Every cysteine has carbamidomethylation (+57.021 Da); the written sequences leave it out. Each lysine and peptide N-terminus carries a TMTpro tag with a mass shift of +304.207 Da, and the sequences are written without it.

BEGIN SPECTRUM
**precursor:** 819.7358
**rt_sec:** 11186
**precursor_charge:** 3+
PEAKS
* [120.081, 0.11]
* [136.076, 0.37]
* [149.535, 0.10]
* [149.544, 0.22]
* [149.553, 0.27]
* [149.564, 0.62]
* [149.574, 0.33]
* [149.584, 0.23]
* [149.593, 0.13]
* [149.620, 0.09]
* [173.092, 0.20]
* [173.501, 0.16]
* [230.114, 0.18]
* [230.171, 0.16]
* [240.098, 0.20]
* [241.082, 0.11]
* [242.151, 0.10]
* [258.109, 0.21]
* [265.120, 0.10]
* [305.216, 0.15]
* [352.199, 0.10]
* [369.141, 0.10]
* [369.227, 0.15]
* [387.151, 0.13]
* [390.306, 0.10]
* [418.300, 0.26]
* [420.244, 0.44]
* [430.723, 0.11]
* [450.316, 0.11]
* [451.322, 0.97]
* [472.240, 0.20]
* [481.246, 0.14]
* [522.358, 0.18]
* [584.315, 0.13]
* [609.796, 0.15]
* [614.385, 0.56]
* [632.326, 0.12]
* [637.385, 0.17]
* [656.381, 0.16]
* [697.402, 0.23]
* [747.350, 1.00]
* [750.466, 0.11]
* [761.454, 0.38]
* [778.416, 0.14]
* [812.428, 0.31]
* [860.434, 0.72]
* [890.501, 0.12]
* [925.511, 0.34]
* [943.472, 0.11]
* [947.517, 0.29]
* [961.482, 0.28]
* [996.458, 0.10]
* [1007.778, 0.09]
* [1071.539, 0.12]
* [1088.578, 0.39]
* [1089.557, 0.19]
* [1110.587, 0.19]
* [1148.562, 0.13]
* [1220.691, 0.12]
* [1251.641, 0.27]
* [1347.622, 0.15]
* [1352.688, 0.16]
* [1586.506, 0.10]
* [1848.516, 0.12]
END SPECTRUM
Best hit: N(deam)PDDITQEEYGEFYK
Estimated probability: 99%
Share of listed intensity explained: 49%
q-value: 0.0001
Protein's organism: Mus musculus
Observed mass: 2456.186 Da
Order not fixed by the main ion series: P2-D3, Q7-E9
Explained peaks: Imm-F 120.081, Imm-Y 136.076, internal-TQ 230.114, internal-QE-18 240.098, internal-QE 258.109, whole tag 305.216, internal-QEE-18 369.141, internal-QEE 387.151, b1 420.244, y1 451.322, internal-ITQE 472.240, y2 614.385, b3 632.326, b4 747.350, y3 761.454, b5 860.434, y4 890.501, b6-18 943.472, y5 947.517, b6 961.482, b7-18 1071.539, y6 1110.587, b9 1347.622

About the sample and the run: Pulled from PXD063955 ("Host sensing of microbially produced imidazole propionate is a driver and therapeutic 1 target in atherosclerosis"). Sample origin: Mus musculus. The peptides come from proteins digested with trypsin. Precursors were fragmented using HCD; instrument: Orbitrap Fusion.